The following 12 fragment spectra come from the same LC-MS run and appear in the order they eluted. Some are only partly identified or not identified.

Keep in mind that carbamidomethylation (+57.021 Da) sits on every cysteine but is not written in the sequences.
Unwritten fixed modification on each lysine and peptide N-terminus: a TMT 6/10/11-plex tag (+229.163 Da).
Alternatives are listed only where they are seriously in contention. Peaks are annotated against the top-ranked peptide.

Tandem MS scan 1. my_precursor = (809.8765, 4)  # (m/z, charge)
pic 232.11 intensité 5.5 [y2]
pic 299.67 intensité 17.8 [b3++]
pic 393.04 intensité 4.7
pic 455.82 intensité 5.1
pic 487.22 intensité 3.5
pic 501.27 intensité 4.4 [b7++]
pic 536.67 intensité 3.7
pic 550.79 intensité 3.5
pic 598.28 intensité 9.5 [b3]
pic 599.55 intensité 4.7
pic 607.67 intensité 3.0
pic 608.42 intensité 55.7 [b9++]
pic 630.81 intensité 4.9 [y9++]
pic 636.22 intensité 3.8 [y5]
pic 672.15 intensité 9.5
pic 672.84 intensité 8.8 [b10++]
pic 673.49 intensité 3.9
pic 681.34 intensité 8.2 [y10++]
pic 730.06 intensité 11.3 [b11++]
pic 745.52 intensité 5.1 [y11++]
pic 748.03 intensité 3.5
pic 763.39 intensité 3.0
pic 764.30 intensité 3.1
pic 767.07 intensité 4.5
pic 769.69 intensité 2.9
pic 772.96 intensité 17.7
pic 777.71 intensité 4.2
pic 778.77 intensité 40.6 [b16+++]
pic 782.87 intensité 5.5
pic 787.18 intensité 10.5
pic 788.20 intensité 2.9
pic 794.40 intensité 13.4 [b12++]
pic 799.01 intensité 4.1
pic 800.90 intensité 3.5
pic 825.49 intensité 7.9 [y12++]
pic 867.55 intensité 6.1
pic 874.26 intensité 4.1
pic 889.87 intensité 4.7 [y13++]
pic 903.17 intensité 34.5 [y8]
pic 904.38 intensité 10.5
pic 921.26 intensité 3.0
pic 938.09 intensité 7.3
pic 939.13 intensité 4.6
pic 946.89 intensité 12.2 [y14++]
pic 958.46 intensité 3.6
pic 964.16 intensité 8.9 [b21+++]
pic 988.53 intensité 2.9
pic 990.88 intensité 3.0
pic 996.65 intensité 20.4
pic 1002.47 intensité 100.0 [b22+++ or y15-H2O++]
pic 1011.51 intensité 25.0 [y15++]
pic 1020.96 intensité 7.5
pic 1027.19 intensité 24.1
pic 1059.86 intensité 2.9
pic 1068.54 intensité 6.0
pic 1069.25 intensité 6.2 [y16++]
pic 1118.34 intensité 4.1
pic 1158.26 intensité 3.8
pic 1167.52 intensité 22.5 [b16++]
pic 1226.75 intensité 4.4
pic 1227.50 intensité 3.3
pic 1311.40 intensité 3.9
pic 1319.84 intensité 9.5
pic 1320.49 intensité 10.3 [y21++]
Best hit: RPDGEGCVDENECQTKPGICEN[Deamidated]GR
Est. probability: 95%
Stretches of unproven order: R1-D3, G4-C7, P17-I19, C20-E21, G23-R24

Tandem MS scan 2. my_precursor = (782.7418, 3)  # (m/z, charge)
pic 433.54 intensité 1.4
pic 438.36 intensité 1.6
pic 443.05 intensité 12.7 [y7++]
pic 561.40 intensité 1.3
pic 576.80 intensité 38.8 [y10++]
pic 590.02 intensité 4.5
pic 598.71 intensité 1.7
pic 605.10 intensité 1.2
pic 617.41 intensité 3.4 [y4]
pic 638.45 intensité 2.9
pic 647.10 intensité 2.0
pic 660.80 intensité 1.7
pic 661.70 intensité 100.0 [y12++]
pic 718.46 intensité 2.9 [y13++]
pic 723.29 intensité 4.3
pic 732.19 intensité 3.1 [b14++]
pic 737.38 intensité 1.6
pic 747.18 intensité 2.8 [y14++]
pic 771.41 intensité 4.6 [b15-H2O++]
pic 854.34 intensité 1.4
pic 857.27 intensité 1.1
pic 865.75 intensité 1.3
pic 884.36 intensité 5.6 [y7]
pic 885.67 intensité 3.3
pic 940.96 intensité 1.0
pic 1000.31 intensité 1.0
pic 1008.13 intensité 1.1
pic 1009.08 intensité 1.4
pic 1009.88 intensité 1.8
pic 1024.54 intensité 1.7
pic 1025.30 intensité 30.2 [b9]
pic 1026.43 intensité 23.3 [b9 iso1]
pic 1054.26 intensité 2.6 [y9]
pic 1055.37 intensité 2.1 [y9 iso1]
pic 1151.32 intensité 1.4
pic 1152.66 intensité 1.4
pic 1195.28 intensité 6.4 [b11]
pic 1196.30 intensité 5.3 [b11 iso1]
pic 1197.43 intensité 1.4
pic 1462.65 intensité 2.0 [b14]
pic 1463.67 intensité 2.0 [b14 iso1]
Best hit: VGPP[Oxidation]GSNGNP[Oxidation]GPP[Oxidation]GPP[Oxidation]GPSGK
Est. probability: 35%
Could also be: VGPP[Oxidation]GSNGNP[Oxidation]GPP[Oxidation]GP[Oxidation]PGPSGK (35%); other (30%)

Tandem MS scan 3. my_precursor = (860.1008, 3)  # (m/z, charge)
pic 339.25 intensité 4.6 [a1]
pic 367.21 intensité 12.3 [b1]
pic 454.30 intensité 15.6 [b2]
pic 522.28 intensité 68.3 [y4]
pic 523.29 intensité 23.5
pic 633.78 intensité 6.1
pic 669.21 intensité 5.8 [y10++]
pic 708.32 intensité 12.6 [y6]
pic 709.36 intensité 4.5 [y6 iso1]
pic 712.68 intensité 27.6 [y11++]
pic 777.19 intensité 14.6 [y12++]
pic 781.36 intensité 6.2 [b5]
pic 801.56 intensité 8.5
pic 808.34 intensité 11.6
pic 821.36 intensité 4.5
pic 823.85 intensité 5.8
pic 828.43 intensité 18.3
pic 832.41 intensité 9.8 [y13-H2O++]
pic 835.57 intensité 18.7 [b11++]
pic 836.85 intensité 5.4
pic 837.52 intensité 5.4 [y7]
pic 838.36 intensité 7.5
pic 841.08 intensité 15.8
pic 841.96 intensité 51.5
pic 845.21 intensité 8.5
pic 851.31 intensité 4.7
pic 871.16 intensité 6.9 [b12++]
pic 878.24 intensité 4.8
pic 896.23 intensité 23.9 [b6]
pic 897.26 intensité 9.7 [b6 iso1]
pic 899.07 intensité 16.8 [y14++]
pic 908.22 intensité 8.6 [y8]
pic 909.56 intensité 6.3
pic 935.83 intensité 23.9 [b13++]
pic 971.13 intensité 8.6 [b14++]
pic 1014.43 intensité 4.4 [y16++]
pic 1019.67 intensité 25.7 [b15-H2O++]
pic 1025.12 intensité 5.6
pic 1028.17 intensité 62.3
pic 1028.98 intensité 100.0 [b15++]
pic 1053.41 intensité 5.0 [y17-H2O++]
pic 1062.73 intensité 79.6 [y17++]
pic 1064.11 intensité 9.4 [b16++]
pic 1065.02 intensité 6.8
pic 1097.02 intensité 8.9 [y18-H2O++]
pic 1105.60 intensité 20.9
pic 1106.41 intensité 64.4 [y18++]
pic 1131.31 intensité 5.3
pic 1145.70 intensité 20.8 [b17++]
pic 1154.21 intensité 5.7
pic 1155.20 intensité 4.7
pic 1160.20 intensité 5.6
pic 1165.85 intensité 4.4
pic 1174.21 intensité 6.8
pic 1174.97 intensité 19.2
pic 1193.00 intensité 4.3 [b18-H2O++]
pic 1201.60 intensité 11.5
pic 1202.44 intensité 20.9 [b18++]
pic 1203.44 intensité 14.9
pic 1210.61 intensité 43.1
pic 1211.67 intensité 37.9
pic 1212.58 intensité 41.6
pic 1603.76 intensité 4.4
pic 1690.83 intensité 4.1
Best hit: HSPTEDEESAKAEADAYIR picked at isotope +1
Est. probability: 99%
Stretches of unproven order: T4-E5, A10-K11

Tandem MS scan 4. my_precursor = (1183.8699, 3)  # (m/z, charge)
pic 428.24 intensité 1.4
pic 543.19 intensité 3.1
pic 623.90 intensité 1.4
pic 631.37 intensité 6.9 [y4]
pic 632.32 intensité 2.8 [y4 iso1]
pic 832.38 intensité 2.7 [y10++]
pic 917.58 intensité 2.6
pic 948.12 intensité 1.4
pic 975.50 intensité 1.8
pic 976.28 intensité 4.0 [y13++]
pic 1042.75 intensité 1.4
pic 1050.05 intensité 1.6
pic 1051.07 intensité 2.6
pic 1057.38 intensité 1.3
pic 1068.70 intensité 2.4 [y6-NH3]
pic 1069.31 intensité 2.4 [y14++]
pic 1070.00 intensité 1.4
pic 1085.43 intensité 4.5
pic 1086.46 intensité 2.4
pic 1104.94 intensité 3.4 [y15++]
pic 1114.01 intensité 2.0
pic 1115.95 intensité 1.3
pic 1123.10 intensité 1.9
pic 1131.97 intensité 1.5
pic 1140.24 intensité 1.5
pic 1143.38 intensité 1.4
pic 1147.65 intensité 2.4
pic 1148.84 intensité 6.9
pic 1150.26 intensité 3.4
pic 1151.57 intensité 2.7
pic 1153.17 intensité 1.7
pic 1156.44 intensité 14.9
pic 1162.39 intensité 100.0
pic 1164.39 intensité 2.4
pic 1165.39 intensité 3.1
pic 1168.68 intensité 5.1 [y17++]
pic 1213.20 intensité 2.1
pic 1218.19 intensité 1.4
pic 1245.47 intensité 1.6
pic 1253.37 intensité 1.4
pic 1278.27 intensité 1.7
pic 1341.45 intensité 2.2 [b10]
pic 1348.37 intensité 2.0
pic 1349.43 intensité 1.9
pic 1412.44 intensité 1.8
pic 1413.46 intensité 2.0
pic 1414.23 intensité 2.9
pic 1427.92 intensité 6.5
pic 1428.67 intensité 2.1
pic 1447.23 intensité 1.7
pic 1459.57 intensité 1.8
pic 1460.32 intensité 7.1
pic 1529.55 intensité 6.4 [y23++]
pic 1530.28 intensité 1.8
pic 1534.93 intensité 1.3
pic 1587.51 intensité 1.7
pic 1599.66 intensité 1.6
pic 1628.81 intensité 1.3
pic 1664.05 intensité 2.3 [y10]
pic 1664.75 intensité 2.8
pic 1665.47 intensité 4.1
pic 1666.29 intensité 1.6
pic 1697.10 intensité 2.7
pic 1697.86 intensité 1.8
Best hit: M[Oxidation]DACCCAVGAAWGTECEECPKPGTK picked at isotope +1
Est. probability: 99%
Stretches of unproven order: M1-D2, A3-V8, G9-A10, G13-E15, C16-K21, P22-K25

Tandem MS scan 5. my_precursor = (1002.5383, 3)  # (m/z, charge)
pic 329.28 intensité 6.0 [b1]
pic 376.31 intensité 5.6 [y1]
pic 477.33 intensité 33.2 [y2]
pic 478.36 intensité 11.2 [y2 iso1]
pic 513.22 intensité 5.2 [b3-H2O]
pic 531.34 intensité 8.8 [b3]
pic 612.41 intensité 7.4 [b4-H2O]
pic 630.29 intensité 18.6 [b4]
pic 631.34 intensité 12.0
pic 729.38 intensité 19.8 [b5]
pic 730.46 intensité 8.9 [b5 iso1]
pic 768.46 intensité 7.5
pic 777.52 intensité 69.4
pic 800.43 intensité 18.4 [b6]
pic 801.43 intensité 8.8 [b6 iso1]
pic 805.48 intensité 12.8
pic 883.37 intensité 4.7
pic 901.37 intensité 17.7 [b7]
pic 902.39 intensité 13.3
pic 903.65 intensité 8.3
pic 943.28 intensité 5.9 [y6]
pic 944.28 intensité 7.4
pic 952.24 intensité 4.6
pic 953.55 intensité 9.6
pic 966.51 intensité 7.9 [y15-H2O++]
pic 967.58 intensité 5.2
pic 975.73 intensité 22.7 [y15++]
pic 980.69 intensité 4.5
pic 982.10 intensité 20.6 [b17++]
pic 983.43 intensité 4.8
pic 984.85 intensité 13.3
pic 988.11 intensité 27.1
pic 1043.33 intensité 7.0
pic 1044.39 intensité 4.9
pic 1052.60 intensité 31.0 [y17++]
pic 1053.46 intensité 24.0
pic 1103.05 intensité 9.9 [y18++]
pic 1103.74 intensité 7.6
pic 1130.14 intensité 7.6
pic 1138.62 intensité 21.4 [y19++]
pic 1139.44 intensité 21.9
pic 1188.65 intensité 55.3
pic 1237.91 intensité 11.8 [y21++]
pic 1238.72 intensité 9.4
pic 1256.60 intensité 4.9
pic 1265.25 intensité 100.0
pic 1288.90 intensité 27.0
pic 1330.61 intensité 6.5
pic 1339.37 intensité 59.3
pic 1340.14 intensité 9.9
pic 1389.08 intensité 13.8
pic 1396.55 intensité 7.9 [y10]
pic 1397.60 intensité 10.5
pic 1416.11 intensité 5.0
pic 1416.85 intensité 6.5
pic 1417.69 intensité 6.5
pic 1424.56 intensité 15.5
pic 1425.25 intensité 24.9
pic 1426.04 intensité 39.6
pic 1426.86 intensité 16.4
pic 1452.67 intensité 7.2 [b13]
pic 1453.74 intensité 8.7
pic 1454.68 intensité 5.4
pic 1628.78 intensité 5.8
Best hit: VTTVVATPGQGPDRPQEVSYTDTK picked at isotope +1
Est. probability: 60%
Could also be: VTTVVATPGQGPDRPQ[Deamidated]EVSYTDTK (10%); VTTVVATPGQ[Deamidated]GPDRPQEVSYTDTK (5%); other (25%)

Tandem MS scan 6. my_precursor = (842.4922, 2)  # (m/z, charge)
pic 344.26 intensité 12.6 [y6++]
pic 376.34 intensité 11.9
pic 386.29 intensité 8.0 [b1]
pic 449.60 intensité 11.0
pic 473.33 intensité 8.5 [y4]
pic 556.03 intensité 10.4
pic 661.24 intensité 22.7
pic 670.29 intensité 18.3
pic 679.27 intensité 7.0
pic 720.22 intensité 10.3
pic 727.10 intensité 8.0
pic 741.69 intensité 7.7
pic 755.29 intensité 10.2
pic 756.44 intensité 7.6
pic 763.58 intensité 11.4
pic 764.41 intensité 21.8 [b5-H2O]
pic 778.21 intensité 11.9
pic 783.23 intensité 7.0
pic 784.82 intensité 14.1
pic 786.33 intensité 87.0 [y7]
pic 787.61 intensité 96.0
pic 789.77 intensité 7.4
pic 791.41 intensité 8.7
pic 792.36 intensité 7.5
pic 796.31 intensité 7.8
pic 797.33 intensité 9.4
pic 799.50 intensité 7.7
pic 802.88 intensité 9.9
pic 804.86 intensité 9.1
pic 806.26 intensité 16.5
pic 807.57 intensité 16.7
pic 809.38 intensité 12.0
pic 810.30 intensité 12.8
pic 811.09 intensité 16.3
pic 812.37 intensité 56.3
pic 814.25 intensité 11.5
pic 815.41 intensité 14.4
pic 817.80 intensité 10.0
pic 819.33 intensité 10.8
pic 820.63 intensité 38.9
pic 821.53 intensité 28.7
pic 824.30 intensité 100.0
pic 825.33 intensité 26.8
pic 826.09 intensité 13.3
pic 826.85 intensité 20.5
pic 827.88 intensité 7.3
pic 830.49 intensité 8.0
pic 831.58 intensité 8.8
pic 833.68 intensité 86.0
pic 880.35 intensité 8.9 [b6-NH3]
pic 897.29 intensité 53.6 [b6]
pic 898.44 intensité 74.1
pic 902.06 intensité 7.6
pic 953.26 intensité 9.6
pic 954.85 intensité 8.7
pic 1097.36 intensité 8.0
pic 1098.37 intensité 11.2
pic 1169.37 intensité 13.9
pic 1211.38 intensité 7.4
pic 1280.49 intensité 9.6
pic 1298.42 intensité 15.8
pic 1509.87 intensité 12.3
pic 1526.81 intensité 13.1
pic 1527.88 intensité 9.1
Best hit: REAPVDVLTQIGR picked at isotope +1
Est. probability: 75%
Could also be: REAPVDVLTQ[Deamidated]IGR (20%)

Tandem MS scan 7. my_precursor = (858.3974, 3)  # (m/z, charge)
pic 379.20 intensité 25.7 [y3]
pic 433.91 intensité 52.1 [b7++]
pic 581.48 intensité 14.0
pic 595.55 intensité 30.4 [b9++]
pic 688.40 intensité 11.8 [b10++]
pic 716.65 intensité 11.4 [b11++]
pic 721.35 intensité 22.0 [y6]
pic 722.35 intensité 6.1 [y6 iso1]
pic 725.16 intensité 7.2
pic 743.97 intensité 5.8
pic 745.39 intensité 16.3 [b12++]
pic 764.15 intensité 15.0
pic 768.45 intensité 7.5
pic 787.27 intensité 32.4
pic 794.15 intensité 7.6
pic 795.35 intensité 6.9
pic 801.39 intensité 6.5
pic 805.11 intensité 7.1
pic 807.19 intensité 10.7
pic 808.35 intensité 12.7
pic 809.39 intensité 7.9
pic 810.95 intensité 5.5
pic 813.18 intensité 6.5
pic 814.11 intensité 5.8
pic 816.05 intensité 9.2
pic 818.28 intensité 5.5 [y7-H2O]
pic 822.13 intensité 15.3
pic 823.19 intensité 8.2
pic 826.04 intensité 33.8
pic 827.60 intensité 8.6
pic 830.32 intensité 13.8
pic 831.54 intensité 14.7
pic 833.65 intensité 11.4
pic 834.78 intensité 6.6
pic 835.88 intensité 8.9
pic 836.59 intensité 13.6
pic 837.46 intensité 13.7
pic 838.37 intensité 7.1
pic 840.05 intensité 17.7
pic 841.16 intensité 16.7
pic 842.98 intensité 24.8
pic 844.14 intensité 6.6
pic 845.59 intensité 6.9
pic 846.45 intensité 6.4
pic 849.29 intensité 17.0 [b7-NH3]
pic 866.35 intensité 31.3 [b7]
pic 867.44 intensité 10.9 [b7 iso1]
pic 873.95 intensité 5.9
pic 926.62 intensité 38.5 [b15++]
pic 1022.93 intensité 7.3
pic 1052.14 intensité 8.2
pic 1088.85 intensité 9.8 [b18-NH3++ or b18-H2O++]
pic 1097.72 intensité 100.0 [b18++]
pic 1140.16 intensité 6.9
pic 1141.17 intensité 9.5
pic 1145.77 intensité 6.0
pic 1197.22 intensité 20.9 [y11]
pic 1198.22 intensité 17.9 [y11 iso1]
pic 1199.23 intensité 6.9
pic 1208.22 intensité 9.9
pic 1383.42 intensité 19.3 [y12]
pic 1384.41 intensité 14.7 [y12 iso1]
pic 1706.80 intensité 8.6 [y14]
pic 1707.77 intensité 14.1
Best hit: RGPGGPDWHWGGCSDNIDFGR picked at isotope +1
Est. probability: 99%
Stretches of unproven order: R1-D7, W8-H9, C13-D15, N16-D18, F19-R21

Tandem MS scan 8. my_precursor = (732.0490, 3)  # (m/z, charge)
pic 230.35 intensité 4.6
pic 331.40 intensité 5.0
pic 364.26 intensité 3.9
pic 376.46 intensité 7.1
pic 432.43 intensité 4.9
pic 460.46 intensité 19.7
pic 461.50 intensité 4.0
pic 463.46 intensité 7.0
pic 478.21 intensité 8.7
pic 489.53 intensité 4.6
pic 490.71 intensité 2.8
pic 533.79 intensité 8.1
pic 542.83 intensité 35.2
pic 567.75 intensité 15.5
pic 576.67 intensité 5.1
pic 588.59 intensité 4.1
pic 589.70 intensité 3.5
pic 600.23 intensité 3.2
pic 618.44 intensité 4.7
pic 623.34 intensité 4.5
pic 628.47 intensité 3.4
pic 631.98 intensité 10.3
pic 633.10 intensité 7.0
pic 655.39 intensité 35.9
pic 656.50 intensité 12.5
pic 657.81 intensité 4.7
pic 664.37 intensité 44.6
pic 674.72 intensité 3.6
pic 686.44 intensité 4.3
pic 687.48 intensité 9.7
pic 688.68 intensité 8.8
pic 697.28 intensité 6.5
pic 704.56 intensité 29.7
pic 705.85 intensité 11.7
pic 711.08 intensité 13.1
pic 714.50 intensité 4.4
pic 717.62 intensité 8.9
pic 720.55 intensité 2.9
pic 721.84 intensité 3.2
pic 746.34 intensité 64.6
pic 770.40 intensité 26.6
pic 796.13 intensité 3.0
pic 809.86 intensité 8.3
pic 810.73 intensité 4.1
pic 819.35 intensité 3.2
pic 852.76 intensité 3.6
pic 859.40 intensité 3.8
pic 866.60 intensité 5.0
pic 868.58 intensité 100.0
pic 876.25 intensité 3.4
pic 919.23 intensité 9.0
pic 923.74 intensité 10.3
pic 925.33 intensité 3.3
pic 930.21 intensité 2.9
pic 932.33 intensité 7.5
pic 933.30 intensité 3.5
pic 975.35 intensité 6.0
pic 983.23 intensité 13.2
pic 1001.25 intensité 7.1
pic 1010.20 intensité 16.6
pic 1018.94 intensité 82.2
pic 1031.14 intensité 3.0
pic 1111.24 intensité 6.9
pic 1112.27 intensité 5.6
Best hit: unidentified

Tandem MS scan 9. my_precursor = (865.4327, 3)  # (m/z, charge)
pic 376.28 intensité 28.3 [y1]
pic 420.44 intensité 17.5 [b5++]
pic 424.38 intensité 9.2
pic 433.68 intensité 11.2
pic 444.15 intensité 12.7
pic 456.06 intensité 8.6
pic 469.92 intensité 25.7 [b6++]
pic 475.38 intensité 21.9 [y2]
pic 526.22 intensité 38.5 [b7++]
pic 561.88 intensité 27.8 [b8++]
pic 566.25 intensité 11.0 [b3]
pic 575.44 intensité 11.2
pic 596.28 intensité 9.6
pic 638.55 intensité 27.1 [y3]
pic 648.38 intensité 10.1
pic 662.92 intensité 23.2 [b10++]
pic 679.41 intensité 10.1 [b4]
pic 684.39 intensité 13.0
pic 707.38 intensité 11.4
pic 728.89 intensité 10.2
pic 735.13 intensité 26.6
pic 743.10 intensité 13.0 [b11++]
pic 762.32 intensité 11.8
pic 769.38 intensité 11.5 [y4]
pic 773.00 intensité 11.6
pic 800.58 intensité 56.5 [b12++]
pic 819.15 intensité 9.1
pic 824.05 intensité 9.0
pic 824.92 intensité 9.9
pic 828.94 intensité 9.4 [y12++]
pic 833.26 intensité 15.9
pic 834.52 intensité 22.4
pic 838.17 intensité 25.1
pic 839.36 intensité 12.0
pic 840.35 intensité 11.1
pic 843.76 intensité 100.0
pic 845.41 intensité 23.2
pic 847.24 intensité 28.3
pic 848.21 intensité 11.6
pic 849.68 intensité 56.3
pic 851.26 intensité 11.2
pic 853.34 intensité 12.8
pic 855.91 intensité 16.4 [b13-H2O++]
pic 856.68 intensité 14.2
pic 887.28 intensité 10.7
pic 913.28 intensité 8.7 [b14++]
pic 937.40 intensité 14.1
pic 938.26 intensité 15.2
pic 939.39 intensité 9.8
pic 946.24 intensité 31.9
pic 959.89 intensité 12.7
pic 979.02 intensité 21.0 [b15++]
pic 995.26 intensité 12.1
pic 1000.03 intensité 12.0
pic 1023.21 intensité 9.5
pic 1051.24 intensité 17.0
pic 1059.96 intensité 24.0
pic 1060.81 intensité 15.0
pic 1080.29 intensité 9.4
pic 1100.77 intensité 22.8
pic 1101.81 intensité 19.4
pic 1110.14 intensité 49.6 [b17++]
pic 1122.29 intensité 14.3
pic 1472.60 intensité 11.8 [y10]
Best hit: QAHLCVLASN[Deamidated]CDEPMYVK
Est. probability: 95%
Stretches of unproven order: Q1-H3, S9-N10, E13-P14

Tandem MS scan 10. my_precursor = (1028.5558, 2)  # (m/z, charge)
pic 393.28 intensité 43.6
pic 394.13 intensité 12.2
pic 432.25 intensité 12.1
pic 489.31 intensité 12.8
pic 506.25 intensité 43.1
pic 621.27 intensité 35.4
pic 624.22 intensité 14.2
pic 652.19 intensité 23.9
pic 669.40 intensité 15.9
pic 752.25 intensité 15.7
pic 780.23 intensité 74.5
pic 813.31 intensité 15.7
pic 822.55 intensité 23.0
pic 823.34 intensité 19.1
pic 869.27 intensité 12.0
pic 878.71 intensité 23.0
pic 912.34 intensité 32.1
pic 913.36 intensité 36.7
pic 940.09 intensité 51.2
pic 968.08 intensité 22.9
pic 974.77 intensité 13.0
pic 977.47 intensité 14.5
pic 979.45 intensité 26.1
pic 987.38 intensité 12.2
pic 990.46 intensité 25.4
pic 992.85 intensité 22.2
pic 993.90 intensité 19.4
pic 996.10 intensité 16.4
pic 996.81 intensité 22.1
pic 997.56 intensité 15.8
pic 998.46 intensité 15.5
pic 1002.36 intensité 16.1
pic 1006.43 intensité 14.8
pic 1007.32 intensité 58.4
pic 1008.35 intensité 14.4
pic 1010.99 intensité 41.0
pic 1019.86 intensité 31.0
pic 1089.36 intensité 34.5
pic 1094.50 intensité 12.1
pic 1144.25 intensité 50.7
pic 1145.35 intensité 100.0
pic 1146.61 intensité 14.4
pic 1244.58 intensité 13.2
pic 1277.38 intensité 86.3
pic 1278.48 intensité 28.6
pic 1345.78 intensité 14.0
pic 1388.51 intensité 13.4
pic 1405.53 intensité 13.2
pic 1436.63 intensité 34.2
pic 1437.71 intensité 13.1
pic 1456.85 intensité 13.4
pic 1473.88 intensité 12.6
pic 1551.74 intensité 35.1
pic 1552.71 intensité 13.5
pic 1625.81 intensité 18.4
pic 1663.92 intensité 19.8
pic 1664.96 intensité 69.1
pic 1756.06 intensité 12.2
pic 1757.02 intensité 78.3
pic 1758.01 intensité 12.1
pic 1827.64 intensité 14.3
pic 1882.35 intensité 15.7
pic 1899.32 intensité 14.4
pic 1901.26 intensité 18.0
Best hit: unassigned

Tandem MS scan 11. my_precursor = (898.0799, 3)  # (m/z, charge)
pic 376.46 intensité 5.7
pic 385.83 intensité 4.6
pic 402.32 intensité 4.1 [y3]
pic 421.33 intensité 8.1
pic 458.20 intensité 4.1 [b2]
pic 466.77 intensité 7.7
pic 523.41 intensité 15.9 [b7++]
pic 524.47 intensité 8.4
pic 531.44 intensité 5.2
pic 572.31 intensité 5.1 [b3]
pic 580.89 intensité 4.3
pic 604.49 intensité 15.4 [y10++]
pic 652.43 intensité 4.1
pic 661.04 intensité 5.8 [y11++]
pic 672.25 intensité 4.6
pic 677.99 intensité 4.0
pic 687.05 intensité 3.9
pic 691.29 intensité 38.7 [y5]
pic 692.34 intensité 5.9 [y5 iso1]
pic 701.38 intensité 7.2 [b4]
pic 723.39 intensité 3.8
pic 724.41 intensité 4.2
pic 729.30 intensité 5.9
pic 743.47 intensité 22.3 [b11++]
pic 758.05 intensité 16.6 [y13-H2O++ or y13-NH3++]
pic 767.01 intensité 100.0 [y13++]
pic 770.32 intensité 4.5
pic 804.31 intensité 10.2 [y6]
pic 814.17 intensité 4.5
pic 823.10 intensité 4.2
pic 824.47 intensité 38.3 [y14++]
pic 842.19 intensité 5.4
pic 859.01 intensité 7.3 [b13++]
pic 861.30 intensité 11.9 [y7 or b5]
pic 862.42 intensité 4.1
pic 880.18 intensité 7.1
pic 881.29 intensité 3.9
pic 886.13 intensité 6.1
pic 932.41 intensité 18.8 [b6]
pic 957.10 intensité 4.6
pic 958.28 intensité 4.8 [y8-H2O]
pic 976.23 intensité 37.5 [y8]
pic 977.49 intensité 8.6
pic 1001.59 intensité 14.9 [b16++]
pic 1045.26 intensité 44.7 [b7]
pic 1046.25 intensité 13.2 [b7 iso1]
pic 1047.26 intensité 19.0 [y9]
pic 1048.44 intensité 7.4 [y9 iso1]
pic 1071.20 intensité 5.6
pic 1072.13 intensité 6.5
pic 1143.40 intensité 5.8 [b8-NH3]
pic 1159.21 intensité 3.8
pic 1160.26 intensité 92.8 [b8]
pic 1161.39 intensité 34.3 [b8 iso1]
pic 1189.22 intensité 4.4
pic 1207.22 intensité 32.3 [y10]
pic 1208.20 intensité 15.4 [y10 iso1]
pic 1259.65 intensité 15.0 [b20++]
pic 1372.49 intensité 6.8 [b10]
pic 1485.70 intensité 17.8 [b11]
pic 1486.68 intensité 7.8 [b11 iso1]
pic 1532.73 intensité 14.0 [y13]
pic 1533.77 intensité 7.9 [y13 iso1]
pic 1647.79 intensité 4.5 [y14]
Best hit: DINECALDPDICAN[Deamidated]GICENLR
Est. probability: 80%
Could also be: other (20%)

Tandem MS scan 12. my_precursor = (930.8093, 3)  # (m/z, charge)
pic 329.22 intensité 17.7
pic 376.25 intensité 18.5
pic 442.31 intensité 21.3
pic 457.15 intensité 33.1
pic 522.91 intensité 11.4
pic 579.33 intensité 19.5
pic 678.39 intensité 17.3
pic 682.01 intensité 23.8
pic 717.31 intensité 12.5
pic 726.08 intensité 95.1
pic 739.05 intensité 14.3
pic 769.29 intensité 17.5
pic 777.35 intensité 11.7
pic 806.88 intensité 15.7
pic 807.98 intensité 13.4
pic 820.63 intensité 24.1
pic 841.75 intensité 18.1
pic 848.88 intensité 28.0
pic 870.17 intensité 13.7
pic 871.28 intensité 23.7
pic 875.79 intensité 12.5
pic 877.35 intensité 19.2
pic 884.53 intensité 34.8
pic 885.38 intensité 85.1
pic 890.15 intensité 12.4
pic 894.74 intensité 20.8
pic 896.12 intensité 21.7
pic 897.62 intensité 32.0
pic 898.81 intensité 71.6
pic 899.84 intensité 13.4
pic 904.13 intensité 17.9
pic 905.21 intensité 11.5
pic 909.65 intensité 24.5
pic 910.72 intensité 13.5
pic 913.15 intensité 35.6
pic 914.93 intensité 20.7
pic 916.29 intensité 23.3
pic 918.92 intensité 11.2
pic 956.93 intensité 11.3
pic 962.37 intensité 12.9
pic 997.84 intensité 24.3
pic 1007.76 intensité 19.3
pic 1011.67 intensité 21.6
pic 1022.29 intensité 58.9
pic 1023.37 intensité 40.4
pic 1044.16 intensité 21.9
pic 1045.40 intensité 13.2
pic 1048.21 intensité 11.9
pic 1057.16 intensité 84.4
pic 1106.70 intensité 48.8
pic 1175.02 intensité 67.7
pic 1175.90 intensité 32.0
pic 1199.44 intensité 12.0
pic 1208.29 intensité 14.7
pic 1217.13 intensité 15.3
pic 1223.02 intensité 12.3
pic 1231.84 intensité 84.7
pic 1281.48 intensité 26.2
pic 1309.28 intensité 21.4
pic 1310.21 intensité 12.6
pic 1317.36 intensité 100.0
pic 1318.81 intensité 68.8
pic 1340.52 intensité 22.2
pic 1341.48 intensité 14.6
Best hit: no confident match

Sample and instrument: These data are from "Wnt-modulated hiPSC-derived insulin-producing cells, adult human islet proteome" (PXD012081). The sample material stems from Homo sapiens. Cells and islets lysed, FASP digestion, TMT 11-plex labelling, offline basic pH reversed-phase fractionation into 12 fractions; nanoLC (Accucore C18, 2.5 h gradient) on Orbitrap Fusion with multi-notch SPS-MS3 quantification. Sample details: run type: fraction series; material: hiPSC-derived pancreatic endocrine cells and adult pancreatic islets (mixed in TMT pool); extract: basic pH reversed-phase peptide fraction. Proteins were digested with trypsin. Mass spectrometer Orbitrap Fusion, fragmentation CID. MS2 resolution: low (0.5 m/z tolerance).